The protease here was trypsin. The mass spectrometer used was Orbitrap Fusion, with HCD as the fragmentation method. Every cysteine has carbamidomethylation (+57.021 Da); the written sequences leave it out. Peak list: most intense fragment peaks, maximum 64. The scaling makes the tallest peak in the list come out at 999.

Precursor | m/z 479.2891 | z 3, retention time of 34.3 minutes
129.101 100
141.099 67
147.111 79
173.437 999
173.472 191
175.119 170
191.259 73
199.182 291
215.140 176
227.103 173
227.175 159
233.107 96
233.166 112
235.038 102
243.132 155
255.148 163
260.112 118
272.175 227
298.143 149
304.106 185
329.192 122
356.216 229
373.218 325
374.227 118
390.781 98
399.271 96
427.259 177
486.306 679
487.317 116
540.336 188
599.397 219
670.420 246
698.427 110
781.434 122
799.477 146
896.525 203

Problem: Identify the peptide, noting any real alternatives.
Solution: IIELAPEALITPR (very high)

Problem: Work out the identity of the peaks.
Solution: {"y1": 175.119, "y2": 272.175, "y3": 373.218, "y4": 486.306, "y5": 599.397, "y6": 670.420, "y7": 799.477, "y8": 896.525, "b2": 227.175, "b3": 356.216, "b5": 540.336, "y2-NH3": 255.148, "a2": 199.182, "IT internal": 215.140, "PE internal": 227.103, "IE internal": 243.132, "IELA internal": 427.259}